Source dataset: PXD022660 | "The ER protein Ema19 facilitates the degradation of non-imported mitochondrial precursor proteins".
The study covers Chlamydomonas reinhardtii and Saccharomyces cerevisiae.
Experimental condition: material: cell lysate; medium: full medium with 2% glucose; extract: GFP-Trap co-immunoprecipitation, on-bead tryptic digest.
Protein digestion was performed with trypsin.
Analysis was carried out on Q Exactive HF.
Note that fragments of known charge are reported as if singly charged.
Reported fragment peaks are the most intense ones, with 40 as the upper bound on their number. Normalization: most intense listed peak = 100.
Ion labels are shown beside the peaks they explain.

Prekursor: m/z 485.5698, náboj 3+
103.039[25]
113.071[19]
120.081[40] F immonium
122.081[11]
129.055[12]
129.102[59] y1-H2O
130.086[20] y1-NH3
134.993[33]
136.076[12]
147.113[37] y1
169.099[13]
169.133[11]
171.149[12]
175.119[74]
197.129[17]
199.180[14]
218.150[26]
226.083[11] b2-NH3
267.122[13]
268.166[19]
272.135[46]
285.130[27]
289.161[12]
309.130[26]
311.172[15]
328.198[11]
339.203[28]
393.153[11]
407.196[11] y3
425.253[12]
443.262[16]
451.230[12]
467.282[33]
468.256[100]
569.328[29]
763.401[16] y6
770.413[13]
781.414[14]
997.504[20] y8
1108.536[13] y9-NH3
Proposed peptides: {"QNSQSFDKLMEK": "very likely, 90%"}
Modifications: none | Theoretical neutral mass: 1453.6871 Da | Precursor mass error: +0.3 ppm | Bond coverage: 4 of 11 | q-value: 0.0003 | Protein: Mannan polymerase complexes subunit MNN9 (MNN9, P39107) | Measured neutral mass: 1453.688 Da